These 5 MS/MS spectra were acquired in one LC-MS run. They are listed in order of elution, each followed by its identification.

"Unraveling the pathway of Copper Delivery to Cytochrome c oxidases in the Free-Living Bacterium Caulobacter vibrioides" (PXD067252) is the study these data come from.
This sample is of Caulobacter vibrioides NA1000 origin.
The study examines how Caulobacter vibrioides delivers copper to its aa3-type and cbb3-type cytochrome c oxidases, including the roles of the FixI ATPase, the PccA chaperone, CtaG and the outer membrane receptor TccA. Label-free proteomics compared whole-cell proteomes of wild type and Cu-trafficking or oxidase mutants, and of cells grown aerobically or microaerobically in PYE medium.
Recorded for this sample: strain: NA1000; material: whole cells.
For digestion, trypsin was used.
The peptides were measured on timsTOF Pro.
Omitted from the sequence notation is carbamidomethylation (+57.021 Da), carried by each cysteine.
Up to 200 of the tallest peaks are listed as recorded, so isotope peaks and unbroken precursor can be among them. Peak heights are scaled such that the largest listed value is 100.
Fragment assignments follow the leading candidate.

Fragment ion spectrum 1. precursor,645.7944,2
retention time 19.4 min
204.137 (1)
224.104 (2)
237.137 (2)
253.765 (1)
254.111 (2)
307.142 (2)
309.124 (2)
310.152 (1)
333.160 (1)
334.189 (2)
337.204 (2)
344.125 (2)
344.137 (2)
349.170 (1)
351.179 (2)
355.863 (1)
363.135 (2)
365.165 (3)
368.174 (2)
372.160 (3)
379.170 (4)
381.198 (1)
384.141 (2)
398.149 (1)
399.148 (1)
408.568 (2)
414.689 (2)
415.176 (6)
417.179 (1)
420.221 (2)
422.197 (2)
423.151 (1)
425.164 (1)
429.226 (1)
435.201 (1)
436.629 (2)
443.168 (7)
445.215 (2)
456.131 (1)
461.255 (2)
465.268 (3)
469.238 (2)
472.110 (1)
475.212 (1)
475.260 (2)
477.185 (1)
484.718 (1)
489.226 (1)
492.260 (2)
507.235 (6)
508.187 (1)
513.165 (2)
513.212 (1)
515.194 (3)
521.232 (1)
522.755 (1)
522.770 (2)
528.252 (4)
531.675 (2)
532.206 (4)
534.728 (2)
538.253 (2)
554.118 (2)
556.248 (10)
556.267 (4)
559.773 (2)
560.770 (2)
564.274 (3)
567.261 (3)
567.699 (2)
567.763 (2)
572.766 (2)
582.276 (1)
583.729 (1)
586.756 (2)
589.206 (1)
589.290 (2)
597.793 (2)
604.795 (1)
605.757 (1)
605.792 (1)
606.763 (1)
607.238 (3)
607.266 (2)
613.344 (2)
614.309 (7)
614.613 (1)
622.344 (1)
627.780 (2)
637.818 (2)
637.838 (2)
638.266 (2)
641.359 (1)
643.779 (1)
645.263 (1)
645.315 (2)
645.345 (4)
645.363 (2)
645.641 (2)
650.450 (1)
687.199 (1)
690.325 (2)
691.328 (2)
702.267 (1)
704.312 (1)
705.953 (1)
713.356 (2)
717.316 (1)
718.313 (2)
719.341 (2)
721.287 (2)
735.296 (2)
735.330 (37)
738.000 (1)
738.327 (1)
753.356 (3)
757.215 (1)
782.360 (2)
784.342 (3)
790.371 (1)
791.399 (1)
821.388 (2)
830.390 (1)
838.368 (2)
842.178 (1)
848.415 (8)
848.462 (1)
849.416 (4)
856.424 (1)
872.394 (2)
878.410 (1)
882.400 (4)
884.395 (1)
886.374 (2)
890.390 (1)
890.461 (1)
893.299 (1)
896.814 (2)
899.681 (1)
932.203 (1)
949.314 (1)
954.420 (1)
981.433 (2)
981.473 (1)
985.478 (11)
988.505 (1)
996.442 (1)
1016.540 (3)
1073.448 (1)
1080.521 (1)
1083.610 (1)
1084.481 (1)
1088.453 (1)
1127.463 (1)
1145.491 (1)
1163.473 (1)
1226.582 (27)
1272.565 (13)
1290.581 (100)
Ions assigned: [(204.137, "y2 +GK"), (507.235, "y5 +STD"), (638.266, "y6 +M"), (735.330, "y7 +P"), (368.174, "y7(2+)"), (848.415, "y8 +L"), (985.478, "y9 +H"), (443.168, "b4"), (556.248, "b5 +L"), (784.342, "b7 +PM"), (489.226, "y5-18"), (717.316, "y7-18"), (718.313, "y7-17"), (830.390, "y8-18"), (484.718, "y9-17(2+)"), (379.170, "b4-64"), (425.164, "b4-18"), (538.253, "b5-18"), (954.420, "b9-18"), (415.176, "a4"), (1290.581, "p"), (417.179, "internal-PMST"), (532.206, "internal-PMSTD"), (849.416, "y8+i")]
Putative peptide: ASM(+15.99)HLPMSTDGK
Match probability: 0.90
Bonds covered: 6 of 11 | Observed mass: 1289.574 Da | Residues whose order the peaks leave open: A1-M3, S8-D10, G11-K12

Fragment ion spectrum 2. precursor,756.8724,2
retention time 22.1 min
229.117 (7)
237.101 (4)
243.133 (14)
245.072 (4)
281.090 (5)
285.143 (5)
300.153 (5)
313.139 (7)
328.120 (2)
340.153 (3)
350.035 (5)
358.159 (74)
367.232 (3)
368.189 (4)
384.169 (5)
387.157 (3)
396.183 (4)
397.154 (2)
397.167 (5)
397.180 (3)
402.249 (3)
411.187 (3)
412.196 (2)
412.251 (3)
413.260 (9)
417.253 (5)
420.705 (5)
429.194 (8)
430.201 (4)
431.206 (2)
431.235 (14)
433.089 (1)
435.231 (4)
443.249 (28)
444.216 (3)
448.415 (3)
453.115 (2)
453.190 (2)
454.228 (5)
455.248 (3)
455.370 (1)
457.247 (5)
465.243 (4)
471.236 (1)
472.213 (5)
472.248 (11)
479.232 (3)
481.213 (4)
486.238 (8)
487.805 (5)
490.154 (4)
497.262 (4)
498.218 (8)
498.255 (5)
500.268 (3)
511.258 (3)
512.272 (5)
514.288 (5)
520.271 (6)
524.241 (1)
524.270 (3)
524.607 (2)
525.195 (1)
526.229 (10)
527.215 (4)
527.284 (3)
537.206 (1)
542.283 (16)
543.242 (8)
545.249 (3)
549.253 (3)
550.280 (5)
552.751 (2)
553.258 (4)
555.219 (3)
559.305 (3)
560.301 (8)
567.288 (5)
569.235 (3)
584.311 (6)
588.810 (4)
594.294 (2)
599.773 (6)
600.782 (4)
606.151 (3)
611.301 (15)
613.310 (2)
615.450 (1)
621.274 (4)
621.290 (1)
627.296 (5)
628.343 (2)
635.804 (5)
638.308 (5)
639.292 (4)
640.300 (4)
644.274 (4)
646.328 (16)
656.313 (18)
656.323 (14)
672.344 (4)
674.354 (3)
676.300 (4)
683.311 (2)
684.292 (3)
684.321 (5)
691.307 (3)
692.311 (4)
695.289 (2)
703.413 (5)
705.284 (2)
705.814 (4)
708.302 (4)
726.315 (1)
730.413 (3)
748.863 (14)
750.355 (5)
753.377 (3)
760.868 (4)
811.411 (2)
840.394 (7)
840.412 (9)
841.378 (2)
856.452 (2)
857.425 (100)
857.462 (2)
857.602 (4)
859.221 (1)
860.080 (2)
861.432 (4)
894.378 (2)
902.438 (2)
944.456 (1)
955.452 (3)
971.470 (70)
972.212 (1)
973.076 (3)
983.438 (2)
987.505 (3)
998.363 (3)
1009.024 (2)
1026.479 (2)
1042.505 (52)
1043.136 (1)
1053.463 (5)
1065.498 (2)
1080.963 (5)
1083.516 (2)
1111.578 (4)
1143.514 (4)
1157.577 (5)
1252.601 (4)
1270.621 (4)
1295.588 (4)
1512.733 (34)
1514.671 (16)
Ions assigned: [(431.235, "y4"), (559.305, "y5 +Q"), (646.328, "y6 +S"), (857.425, "y8 +PN"), (971.470, "y9 +N"), (486.238, "y9(2+)"), (1042.505, "y10 +A"), (1270.621, "y12 +DI"), (635.804, "y12(2+)"), (243.133, "b2 +LE"), (358.159, "b3 +D"), (471.236, "b4 +I"), (542.283, "b5 +A"), (656.323, "b6 +N"), (753.377, "b7 +P"), (840.394, "y8-17"), (420.705, "y8-17(2+)"), (1252.601, "y12-18"), (627.296, "y12-17(2+)"), (340.153, "b3-18"), (524.270, "b5-18"), (638.308, "b6-18"), (639.292, "b6-17"), (1065.498, "b10-17"), (443.249, "a4"), (514.288, "a5"), (1512.733, "p"), (229.117, "internal-DI"), (640.300, "b6-17+i")]
Putative peptide: LEDIANPNSQAANR
Match probability: 0.99
Bonds covered: 9 of 13 | Observed mass: 1511.730 Da | Residues whose order the peaks leave open: L1-E2, A11-R14

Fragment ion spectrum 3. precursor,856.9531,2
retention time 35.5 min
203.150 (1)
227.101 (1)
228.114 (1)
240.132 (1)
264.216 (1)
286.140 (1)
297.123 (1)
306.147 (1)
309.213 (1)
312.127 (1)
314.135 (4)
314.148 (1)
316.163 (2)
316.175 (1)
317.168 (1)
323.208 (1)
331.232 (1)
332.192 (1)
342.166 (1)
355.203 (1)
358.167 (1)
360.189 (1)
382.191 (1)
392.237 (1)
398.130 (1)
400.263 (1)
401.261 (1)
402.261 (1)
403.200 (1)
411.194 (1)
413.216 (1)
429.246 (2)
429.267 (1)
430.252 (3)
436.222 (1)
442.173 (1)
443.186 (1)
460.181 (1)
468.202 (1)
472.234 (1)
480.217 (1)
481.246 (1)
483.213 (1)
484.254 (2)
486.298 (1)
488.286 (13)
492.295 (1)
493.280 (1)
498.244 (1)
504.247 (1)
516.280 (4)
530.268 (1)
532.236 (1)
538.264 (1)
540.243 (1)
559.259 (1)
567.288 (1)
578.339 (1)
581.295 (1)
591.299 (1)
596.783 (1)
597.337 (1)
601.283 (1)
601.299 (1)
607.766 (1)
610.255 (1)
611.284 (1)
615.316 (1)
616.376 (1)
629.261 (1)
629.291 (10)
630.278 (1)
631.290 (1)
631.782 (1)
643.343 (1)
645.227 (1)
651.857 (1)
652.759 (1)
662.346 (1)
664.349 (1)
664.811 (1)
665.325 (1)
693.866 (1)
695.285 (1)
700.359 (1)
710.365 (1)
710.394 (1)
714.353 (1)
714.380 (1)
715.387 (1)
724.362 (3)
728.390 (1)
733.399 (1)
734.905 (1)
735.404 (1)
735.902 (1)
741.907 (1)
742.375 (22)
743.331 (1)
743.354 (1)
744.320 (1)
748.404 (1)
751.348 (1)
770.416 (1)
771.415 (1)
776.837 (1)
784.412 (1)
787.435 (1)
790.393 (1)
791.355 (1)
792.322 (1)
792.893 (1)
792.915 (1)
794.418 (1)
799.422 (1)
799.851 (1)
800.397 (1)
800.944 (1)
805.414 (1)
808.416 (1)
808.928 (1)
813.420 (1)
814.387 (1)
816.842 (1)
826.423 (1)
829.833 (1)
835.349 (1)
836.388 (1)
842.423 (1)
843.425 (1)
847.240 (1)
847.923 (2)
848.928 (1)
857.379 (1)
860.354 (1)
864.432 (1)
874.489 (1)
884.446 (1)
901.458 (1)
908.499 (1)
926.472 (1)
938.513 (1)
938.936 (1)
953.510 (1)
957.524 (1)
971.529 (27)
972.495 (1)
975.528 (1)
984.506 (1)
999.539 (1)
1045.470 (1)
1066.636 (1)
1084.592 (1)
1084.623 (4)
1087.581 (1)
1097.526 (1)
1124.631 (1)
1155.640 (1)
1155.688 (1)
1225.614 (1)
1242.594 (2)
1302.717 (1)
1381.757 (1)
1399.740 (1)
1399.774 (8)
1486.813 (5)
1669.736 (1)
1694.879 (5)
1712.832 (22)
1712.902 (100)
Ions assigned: [(488.286, "y4"), (616.376, "y5 +K"), (787.435, "y7 +GN"), (874.489, "y8 +S"), (971.529, "y9 +P"), (1084.623, "y10 +I"), (1155.640, "y11 +A"), (578.339, "y11(2+)"), (1302.717, "y12 +F"), (651.857, "y12(2+)"), (1399.774, "y13 +P"), (1486.813, "y14 +S"), (808.416, "y15(2+) +E"), (227.101, "b2 +PE"), (314.135, "b3 +S"), (411.194, "b4 +P"), (629.291, "b6 +FA"), (742.375, "b7 +I"), (926.472, "b9 +PS"), (1097.526, "b11 +GN"), (1225.614, "b12 +K"), (710.365, "b14(2+) +PP"), (770.416, "y7-17"), (953.510, "y9-18"), (643.343, "y12-17(2+)"), (1381.757, "y13-18"), (734.905, "y14-18(2+)"), (799.422, "y15-18(2+)"), (540.243, "b5-18"), (611.284, "b6-18"), (724.362, "b7-18"), (286.140, "a3"), (601.299, "a6"), (714.380, "a7"), (1712.902, "p"), (316.163, "internal-PFA"), (323.208, "internal-KPP"), (403.200, "internal-SPFA"), (429.246, "internal-PFAI"), (484.254, "internal-PSGNK"), (715.387, "a7+i"), (735.404, "y14-18(2+)+i")]
Putative peptide: PESPFAIPSGNKPPFK
Match probability: 0.90
Bonds covered: 12 of 15 | Observed mass: 1711.892 Da | Residues whose order the peaks leave open: G10-N11, F15-K16

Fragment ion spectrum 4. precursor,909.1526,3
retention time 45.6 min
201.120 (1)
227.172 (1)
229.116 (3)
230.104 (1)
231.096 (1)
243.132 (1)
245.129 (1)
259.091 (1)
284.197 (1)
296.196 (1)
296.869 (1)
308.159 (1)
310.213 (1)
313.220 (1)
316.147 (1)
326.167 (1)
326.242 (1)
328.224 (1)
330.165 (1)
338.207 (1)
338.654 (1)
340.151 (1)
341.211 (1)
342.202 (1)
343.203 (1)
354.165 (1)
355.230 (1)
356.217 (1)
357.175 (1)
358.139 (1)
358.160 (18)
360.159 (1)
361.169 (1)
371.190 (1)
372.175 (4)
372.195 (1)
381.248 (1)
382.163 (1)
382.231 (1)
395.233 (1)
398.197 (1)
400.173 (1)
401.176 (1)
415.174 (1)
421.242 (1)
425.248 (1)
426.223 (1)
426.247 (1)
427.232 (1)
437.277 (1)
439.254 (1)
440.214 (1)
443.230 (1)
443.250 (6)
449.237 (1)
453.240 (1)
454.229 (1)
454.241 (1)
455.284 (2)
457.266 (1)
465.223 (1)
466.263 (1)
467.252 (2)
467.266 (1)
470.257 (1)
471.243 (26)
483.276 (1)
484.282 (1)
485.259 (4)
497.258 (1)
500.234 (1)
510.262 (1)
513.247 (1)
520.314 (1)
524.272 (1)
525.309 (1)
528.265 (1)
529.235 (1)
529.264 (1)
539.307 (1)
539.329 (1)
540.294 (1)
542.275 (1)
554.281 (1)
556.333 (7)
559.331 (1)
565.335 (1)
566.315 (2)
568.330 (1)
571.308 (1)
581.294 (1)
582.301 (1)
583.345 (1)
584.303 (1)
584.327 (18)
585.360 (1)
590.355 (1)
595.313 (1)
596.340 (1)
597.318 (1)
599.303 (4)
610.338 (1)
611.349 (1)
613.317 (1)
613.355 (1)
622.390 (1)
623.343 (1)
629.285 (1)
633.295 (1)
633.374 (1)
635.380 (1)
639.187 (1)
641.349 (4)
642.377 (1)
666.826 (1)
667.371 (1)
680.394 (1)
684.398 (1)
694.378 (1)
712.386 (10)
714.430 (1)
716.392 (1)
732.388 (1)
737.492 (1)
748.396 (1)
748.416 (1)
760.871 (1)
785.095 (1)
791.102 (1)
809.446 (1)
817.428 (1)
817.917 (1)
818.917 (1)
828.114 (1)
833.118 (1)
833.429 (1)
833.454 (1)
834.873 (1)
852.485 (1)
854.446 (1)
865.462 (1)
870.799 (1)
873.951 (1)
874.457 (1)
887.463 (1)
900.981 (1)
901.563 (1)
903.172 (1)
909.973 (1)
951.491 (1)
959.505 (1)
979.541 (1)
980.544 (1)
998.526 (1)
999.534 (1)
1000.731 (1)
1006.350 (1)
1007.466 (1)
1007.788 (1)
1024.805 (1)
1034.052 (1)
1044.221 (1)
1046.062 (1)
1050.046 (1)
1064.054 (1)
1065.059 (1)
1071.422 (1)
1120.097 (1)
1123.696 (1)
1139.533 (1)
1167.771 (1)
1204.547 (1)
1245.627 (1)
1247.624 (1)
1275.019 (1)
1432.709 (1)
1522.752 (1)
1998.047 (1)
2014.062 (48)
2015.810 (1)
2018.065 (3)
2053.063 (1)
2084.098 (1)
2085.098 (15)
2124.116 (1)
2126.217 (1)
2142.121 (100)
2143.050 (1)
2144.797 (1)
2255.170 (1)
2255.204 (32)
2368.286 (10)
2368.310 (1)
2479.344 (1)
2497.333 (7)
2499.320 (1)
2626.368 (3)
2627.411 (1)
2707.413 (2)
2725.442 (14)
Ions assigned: [(633.374, "y5"), (748.396, "y6 +D"), (510.262, "y8(2+) +RD"), (1245.627, "y10 +PE"), (666.826, "y11(2+) +S"), (760.871, "y13(2+) +ST"), (873.951, "y15(2+) +LL"), (2014.062, "y18 +PVA"), (2085.098, "y19 +A"), (2142.121, "y20 +G"), (2255.204, "y21 +I"), (2368.286, "y22 +L"), (2497.333, "y23 +E"), (833.118, "y23(3+)"), (2626.368, "y24 +E"), (229.116, "b2 +VE"), (358.160, "b3 +E"), (471.243, "b4 +L"), (584.327, "b5 +I"), (641.349, "b6 +G"), (712.386, "b7 +A"), (809.446, "b8 +P"), (979.541, "b10 +VA"), (998.526, "y18-18(2+)"), (1034.052, "y19-18(2+)"), (2124.116, "y20-18"), (340.151, "b3-18"), (566.315, "b5-18"), (623.343, "b6-18"), (694.378, "b7-18"), (201.120, "a2"), (330.165, "a3"), (443.250, "a4"), (556.333, "a5"), (613.355, "a6"), (2725.442, "p"), (231.096, "internal-EE-28"), (243.132, "internal-EL"), (245.129, "internal-LM"), (259.091, "internal-EE"), (284.197, "internal-LIG"), (310.213, "internal-TIL-18"), (328.224, "internal-TIL"), (338.207, "internal-ELI-18"), (354.165, "internal-EEL-18"), (356.217, "internal-ELI"), (372.175, "internal-EEL"), (381.248, "internal-PVAL"), (401.176, "internal-ERD"), (485.259, "internal-EELI"), (874.457, "y15(2+)+i"), (980.544, "b10+i")]
Putative peptide: VEELIGAPVALLSTSPERDDTILMR
Match probability: 0.90
Bonds covered: 15 of 24 | Observed mass: 2724.436 Da | Residues whose order the peaks leave open: V9-A10, S13-T14, P16-E17, R18-D19, T21-R25

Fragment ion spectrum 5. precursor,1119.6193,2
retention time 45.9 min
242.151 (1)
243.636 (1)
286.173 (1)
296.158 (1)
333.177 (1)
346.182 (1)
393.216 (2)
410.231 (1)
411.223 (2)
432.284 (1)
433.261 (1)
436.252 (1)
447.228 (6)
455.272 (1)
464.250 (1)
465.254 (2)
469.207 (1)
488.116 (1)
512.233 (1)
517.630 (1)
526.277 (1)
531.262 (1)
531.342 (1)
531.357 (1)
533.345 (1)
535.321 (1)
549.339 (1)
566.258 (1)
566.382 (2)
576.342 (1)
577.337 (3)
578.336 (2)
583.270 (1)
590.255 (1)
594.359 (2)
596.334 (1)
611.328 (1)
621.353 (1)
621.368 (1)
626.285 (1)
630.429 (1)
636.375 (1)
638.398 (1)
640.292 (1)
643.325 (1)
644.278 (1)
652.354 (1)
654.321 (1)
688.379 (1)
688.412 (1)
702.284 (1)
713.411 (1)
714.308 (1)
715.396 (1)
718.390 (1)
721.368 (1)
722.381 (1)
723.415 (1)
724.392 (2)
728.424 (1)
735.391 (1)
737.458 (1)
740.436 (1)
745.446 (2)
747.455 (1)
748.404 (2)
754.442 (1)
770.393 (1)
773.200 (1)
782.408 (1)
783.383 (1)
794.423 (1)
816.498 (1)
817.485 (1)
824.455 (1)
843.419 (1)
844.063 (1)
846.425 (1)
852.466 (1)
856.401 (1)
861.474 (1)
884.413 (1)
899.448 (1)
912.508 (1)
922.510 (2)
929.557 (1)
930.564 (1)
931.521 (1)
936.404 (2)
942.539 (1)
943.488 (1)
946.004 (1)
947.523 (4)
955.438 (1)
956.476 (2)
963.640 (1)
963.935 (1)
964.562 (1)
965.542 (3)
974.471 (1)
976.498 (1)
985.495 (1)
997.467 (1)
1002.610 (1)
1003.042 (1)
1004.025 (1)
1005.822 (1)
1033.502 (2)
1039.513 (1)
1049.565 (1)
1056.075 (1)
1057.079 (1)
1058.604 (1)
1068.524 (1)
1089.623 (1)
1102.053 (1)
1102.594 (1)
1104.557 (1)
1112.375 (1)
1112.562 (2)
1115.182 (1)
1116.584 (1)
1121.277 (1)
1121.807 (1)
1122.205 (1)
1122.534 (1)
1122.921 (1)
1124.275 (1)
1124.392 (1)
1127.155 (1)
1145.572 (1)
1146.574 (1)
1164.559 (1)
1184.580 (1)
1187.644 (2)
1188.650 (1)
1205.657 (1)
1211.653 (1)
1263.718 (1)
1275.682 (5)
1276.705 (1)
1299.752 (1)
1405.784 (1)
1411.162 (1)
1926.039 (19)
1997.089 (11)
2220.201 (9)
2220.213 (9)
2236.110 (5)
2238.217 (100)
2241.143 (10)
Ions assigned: [(432.284, "y4"), (531.357, "y5 +V"), (630.429, "y6 +V"), (745.446, "y7 +D"), (816.498, "y8 +A"), (929.557, "y9 +L"), (1058.604, "y10 +E"), (1187.644, "y11 +E"), (1926.039, "y18"), (1997.089, "y19 +A"), (242.151, "b2 +QI"), (594.359, "b6"), (723.415, "b7 +E"), (964.562, "b9 +QL"), (728.424, "y7-17"), (296.158, "b3-17"), (393.216, "b4-17"), (464.250, "b5-17"), (576.342, "b6-18"), (577.337, "b6-17"), (947.523, "b9-17"), (2238.217, "p"), (578.336, "b6-17+i"), (930.564, "y9+i"), (1188.650, "y11+i")]
Putative peptide: QIAPALEQLSEELADVVTIAK
Match probability: 0.90
Bonds covered: 13 of 20 | Observed mass: 2237.224 Da | Residues whose order the peaks leave open: Q1-I2, P4-L6, Q8-L9, T18-K21